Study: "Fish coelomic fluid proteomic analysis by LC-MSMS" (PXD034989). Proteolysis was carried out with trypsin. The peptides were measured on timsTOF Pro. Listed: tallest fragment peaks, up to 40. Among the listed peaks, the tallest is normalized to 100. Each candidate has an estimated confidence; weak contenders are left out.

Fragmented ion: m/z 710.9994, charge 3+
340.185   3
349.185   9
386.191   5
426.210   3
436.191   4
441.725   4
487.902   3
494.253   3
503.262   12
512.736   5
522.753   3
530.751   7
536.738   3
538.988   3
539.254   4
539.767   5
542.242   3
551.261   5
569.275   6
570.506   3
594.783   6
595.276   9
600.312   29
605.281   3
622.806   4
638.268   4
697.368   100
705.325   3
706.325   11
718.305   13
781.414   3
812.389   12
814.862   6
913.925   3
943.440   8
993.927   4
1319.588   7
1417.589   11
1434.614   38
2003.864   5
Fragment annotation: y4 503.262, y5 600.312, y6 697.368, y6(2+) 349.185, y7 812.389, y8 943.440, b3 386.191, b9(2+) 530.751, b10(2+) 594.783, b11 1319.588, b12 1434.614, b14(2+) 814.862, b7-H2O 781.414, b8-H2O(2+) 441.725, b12-NH3 1417.589, parent-NH3(3+) 705.325, int. PPPVC(+57.02) 551.261
Candidates:
1) KPC(+57.02)KPSTTC(+57.02)QMDPPPVC(+57.02)K (90%)
Formula: C88H147N25O28S4
Theoretical neutral mass: 2129.9730 Da
Precursor mass error: +1.6 ppm
Matched intensity: 72%
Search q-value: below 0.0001
Source protein: Complement component C9 (c9, A0A6P6K562)
Neutral mass: 2129.976 Da